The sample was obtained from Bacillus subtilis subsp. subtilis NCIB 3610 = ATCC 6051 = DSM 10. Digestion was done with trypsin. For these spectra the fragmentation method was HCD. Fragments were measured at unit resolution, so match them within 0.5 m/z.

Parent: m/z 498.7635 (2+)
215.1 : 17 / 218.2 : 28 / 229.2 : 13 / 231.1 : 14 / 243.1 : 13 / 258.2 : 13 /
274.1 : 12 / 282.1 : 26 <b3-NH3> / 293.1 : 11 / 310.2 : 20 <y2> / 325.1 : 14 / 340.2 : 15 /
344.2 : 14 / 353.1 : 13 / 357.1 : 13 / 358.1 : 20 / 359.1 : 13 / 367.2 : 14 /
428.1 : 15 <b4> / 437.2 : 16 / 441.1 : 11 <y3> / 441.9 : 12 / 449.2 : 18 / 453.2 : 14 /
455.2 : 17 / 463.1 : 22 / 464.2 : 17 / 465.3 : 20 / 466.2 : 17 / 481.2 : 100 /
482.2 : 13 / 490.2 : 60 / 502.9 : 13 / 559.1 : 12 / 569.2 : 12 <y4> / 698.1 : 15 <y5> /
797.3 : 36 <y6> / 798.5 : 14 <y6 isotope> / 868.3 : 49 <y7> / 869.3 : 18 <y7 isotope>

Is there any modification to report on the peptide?
Nope.

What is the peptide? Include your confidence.
KAVEQMYK - 99%

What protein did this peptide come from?
Putative RNA methyltransferase YpsC (ypsC, P50840), residues 315 to 322.